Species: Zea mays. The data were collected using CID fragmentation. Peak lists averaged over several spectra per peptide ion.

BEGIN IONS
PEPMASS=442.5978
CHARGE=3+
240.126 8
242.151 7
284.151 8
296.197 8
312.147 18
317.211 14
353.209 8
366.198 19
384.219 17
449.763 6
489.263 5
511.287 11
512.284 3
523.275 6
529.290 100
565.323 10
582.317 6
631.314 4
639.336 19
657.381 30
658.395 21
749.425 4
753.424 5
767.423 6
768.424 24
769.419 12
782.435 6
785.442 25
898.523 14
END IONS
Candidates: {"NISLLQKPDVAK": 0.90}
Mods: none; Calculated monoisotopic mass: 1324.7715 Da; Intensity explained: 73%; Bond coverage: 5 of 11; Stretches of unproven order: N1-L4, P8-D9, V10-K12
Fragment matches:
| m/z | ion |
|---|---|
| 317.211 | y3 |
| 529.290 | y5 |
| 657.381 | y6 |
| 785.442 | y7 |
| 898.523 | y8 |
| 449.763 | y8++ |
| 511.287 | y5-H2O |
| 767.423 | y7-H2O |
| 768.424 | y7-NH3 |
| 384.219 | y7-H2O++ |
| 242.151 | internal LQ |
| 312.147 | internal PDV |
| 512.284 | y5-H2O isotope |
| 658.395 | y6 isotope |
| 769.419 | y7-NH3 isotope |